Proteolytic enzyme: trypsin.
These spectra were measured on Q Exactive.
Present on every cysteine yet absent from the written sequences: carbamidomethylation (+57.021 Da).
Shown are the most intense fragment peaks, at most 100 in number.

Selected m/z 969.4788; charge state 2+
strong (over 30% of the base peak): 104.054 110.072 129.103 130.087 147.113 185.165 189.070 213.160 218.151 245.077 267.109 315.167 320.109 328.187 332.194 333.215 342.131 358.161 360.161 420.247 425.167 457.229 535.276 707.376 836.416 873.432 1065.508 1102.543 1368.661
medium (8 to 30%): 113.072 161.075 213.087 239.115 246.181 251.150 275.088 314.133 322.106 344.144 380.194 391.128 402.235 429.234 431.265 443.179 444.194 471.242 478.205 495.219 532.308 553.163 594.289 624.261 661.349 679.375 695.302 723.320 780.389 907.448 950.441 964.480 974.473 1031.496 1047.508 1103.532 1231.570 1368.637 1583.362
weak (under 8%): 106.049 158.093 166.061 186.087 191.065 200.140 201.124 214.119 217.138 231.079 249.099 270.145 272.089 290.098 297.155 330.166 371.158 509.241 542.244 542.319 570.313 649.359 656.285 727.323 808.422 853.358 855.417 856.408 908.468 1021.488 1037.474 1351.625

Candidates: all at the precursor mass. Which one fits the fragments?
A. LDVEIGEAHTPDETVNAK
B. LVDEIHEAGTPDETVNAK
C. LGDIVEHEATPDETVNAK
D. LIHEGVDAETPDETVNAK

The answer is B. How many b and y ions match? 15 for A, 21 for B, 10 for C and 13 for D.

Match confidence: 0.99
Fragment annotation: y1+ at 147.113; y2+ at 218.151; y3+ at 332.194; y4+ at 431.265; y5+ at 532.308; y6+ at 661.349; y8+ at 873.432; y9+ at 974.473; y10+ at 1031.496; y11+ at 1102.543; y12+ at 1231.570; y13+ at 1368.637; b2+ at 213.160; b3+ at 328.187; b4+ at 457.229; b5+ at 570.313; b6+ at 707.376; b7+ at 836.416; b8+ at 907.448; b9+ at 964.480; b10+ at 1065.508; y1-H2O+ at 129.103; y1-NH3+ at 130.087; y2-H2O+ at 200.140; y2-NH3+ at 201.124; y3-NH3+ at 315.167; y8-H2O+ at 855.417; y8-NH3+ at 856.408; y13-NH3+ at 1351.625; b10-H2O+ at 1047.508; a2+ at 185.165; a4+ at 429.234; a5+ at 542.319; a6+ at 679.375; a7+ at 808.422; NA-CO internal at 158.093; NA internal at 186.087; PD internal at 213.087; VN internal at 214.119; HE-CO internal at 239.115; DE internal at 245.077; HE-H2O internal at 249.099; IH internal at 251.150; HE internal at 267.109; TPD internal at 314.133; ETV internal at 330.166; PDE internal at 342.131; VDE internal at 344.144; DEI internal at 358.161; GTPD internal at 371.158; EIH internal at 380.194; TPDE internal at 443.179; DEIH internal at 495.219; PDETV internal at 542.244; PDETVN internal at 656.285; imm(H) at 110.072